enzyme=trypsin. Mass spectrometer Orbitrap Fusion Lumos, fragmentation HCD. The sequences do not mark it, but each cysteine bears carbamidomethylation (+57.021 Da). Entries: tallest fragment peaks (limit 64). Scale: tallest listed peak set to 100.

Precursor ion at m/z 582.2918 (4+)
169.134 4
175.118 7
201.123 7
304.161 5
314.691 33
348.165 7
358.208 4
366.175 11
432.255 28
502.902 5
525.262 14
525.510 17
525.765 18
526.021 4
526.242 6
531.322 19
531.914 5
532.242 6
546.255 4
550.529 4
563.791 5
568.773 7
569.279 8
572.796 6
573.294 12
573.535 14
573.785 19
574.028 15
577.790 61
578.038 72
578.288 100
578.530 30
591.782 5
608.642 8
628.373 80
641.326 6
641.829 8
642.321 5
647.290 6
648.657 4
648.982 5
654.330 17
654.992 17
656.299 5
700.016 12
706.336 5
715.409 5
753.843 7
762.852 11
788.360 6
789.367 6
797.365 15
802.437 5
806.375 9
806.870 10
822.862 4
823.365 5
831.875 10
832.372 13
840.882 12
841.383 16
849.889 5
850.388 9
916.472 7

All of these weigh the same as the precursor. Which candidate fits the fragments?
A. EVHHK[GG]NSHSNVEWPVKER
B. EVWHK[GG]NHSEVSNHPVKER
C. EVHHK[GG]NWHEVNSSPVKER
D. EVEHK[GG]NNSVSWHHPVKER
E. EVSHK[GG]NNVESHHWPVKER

C, sequence EVHHK[GG]NWHEVNSSPVKER.

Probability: 0.99
Annotated peaks: 175.118: y(1) | 304.161: y(2) | 432.255: y(3) | 531.322: y(4) | 628.373: y(5) | 314.691: y(5)^2 | 715.409: y(6) | 358.208: y(6)^2 | 802.437: y(7) | 916.472: y(8) | 572.796: y(10)^2 | 641.326: y(11)^2 | 608.642: y(14)^3 | 654.330: y(15)^3 | 700.016: y(16)^3 | 525.262: y(16)^4 | 366.175: b(3) | 591.782: b(8)^2 | 656.299: b(9)^2 | 762.852: b(11)^2 | 806.375: b(12)^2 | 849.889: b(13)^2 | 563.791: y(10)-H2O^2 | 348.165: b(3)-H2O | 647.290: b(9)-H2O^2 | 753.843: b(11)-H2O^2 | 797.365: b(12)-H2O^2 | 840.882: b(13)-H2O^2 | 841.383: b(13)-NH3^2 | 201.123: a(2) | 577.790: prec-H2O^4 | 578.038: prec-NH3^4 | 525.510: y(16)^4+i | 525.765: y(16)^4+2i | 526.021: y(16)^4+3i | 578.288: prec-NH3^4+i | 641.829: y(11)^2+i | 806.870: b(12)^2+i | 850.388: b(13)^2+i